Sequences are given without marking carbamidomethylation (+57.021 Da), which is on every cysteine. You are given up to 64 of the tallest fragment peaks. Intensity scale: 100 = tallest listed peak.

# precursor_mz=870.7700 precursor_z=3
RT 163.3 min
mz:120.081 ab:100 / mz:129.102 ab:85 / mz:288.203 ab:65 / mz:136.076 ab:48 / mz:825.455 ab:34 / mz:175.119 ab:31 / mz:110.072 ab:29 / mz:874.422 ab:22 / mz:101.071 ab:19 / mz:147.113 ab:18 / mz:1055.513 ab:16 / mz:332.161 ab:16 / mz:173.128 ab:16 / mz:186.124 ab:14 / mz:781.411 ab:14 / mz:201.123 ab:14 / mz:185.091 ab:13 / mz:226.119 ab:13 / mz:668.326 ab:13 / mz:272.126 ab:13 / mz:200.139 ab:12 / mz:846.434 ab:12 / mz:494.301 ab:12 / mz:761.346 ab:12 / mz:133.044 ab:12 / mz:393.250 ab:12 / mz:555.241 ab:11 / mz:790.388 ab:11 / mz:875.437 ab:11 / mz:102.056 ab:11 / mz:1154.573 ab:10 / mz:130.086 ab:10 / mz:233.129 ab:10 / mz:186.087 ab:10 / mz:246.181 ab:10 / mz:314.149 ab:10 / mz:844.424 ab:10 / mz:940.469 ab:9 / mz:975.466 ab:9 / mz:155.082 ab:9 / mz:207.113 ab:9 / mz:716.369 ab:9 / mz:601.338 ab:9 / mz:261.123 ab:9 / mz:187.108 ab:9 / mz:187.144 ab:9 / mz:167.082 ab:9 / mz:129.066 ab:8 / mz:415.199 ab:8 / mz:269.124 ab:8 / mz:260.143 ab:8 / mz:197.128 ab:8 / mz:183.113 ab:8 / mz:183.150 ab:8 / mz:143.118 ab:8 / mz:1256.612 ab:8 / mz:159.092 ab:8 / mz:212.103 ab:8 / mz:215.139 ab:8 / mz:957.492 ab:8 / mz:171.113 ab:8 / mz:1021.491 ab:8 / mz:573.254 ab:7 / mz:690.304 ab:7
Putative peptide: EEGKEILVGDVGQTVDDPYATFVK as its M+1 isotope
How sure: 85%
Competing matches: anything else, 15%
Modifications: none; Monoisotopic mass: 2608.2908 Da; Cleavages seen: 9 of 23; Source protein: Cofilin-1 (CFL1, P23528); Residues: 50-73; Organism: Homo sapiens; Measured neutral mass: 2609.288 Da (M+1 peak)
Annotation:
| m/z | ion |
|---|---|
| 101.071 | imm Q |
| 102.056 | a1 |
| 120.081 | imm F |
| 129.102 | y1-H2O |
| 130.086 | y1-NH3 |
| 136.076 | imm Y |
| 147.113 | y1 |
| 197.128 | y3 2+ |
| 246.181 | y2 |
| 272.126 | internal VGD |
| 332.161 | internal PYA |
| 393.250 | y3 |
| 494.301 | y4 |
| 555.241 | b5-H2O |
| 573.254 | b5 |
| 668.326 | b6-H2O |
| 781.411 | b7-H2O |
| 825.455 | y7 |
| 940.469 | y8 |
| 1055.513 | y9 |
| 1154.573 | y10 |

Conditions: The specimen is from Homo sapiens. Experimental condition: material: peripheral blood mononuclear cells; treatment: inflammatory stimulation plus dexamethasone; extract: nuclear proteins; method: Q Exactive LC-MS/MS. Fragmentation used: HCD.